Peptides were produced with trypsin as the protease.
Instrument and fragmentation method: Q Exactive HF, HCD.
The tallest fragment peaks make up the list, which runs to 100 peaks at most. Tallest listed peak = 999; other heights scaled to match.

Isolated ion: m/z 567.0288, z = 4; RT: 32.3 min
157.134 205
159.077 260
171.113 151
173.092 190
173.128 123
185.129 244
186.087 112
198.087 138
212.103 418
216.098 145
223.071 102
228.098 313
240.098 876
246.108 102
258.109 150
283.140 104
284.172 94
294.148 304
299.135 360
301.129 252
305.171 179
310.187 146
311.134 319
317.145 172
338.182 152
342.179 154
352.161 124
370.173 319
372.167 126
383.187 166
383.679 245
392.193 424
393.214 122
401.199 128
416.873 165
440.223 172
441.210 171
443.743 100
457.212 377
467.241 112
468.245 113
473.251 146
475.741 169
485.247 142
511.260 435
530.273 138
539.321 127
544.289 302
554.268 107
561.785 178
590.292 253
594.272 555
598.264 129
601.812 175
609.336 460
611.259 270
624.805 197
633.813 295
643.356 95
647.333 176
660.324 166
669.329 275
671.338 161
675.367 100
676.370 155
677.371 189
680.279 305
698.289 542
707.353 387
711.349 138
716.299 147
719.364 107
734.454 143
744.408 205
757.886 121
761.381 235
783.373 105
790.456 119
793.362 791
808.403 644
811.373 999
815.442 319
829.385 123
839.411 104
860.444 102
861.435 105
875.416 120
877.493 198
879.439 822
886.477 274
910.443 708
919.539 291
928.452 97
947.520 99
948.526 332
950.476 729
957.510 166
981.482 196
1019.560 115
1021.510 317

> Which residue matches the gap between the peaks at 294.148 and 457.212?
A gap of 163.064 fits tyrosine (Y), residue mass 163.063.

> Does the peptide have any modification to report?
Yes, it is modified: oxidation on M20.

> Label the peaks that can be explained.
{"159.077": "int(AS)", "171.113": "int(VA)", "173.092": "int(TA)", "198.087": "int(ASG-18)", "216.098": "int(ASG)", "228.098": "int(SGT-18)", "240.098": "b2-18", "246.108": "int(SGT)", "258.109": "b2", "294.148": "y2", "301.129": "int(YH)", "311.134": "b3-18", "317.145": "int(ASGT)", "338.182": "int(HSI)", "372.167": "int(AYH)", "393.214": "y3-64", "440.223": "y7^2+", "443.743": "y8-64^2+", "457.212": "y3", "475.741": "y8^2+", "511.260": "y9^2+", "530.273": "y4-64", "561.785": "y10^2+", "590.292": "y11^2+", "594.272": "y4", "601.812": "y12-64^2+", "611.259": "b5-18", "624.805": "y12-18^2+", "633.813": "y12^2+", "643.356": "y5-64", "660.324": "y13-18^2+", "669.329": "y13^2+", "698.289": "b6-18", "707.353": "y5", "716.299": "b6", "744.408": "y6-64", "808.403": "y6", "811.373": "b7-18", "815.442": "y7-64", "829.385": "b7", "861.435": "y7-18", "879.439": "y7", "886.477": "y8-64", "910.443": "b8-18", "928.452": "b8", "950.476": "y8", "957.510": "y9-64", "981.482": "b9-18", "1021.510": "y9"}

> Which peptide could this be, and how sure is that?
EQAYHSIVASGTAAATLHYM[+15.9949]K (prob. 99%)

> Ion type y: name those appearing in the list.
y2, y3, y4, y5, y6, y7, y8, y9, y10, y11, y12 and y13.